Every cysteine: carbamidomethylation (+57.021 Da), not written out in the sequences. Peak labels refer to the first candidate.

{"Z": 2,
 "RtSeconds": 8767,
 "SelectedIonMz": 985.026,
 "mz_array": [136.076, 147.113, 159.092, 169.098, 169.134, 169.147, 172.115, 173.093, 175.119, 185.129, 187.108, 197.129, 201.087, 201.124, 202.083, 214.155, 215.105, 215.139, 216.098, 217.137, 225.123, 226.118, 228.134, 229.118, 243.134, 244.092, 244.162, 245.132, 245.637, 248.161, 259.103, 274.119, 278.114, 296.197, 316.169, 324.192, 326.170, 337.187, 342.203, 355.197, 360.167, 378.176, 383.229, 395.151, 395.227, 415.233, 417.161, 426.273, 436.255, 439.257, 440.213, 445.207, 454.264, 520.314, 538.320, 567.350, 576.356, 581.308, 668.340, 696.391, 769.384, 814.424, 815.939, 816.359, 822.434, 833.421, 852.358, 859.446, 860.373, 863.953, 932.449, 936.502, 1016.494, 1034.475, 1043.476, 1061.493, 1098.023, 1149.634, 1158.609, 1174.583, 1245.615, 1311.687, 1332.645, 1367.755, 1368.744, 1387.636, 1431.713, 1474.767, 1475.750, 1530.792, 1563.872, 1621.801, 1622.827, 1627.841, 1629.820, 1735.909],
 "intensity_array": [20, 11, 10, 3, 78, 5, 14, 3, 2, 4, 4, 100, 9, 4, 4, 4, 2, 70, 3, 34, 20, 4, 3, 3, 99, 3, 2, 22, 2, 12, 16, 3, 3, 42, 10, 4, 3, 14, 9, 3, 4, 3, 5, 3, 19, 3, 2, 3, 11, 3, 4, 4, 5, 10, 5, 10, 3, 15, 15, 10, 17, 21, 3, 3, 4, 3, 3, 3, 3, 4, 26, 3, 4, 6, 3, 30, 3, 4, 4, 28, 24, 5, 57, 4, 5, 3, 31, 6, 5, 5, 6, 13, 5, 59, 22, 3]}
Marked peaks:
ion	m/z
y(1)	147.113
y(2)	248.161
y(3)	395.227
y(4)	581.308
y(5)	668.340
y(6)	769.384
y(7)	932.449
y(8)	1061.493
y(9)	1174.583
y(10)	1245.615
y(11)	1332.645
y(12)	1431.713
y(13)	1530.792
y(14)	1627.841
y(14)(2+)	814.424
y(15)(2+)	863.953
b(2)	243.134
b(3)	342.203
b(4)	439.257
b(5)	538.320
y(8)-18	1043.476
b(2)-18	225.123
b(3)-18	324.192
b(5)-18	520.314
a(2)	215.139
internal-VS-18	169.098
internal-VP-28	169.134
internal-AL	185.129
internal-VS	187.108
internal-VP	197.129
internal-SW	274.119
internal-VPV	296.197
internal-PVVS	383.229
internal-PVVSA	454.264
internal-PVVSAL	567.350
immonium Y	136.076
immonium W	159.092
Possible peptides:
1) ELVPVVSALEYTSWFTK - 0.90
Modifications: none | Molecular formula: C94H141N19O27 | Monoisotopic mass: 1968.0244 Da | Intensity explained: 72% | Bonds covered: 15 of 16

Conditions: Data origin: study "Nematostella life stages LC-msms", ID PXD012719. The biological source of the sample is Nematostella vectensis. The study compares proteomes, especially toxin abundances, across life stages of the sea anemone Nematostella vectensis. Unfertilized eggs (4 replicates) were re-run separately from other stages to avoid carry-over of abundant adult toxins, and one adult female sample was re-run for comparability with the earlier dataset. Proteins were digested with trypsin. The peptide ions were fragmented by HCD; the mass spectrometer was Q Exactive.